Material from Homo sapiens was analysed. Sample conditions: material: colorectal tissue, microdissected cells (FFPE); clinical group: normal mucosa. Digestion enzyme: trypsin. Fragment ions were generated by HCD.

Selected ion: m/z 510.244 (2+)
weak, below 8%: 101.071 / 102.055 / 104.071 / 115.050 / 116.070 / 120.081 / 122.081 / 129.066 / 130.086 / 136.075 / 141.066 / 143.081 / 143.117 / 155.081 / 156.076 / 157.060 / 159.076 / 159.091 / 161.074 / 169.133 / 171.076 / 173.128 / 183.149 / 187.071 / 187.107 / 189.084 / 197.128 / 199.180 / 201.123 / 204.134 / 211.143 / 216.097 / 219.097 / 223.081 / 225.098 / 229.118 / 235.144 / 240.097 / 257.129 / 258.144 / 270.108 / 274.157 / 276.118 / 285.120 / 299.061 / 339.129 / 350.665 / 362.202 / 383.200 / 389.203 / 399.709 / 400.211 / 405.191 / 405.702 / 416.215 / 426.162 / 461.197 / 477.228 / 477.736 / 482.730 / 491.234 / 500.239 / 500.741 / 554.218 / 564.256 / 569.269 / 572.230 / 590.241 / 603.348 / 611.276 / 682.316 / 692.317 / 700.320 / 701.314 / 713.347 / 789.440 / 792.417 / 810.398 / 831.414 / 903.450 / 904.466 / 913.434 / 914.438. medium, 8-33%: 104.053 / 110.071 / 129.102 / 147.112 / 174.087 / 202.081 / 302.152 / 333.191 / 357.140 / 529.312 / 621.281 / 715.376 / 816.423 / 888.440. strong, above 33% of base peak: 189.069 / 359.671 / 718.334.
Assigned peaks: [(147.112, "y1 +K"), (362.202, "y3 +SQ"), (477.228, "y4 +D"), (564.256, "y5 +S"), (621.281, "y6 +G"), (718.334, "y7 +P"), (359.671, "y7(2+)"), (831.414, "y8 +L"), (416.215, "y8(2+)"), (888.440, "y9 +G"), (189.069, "b2 +MG"), (302.152, "b3 +L"), (129.102, "y1-H2O"), (130.086, "y1-NH3"), (258.144, "y2-NH3"), (700.320, "y7-H2O"), (701.314, "y7-NH3"), (350.665, "y7-H2O(2+)"), (161.074, "a2"), (274.157, "a3"), (155.081, "internal PG"), (183.149, "internal LP-CO"), (211.143, "internal LP"), (216.097, "internal SQ"), (357.140, "internal PGSD"), (572.230, "internal PGSDSQ"), (101.071, "imm Q"), (104.053, "imm M")]
Call: MGLPGSDSQK
How sure: 99%
Other contenders: none close
Molecular formula: C41H70N12O16S
Calculated mass: 1018.4753 Da
Bonds covered: 8 of 9
From protein: NHS-like protein 3 (NHSL3, Q9P206)
Protein positions: 1023-1032
Organism: Homo sapiens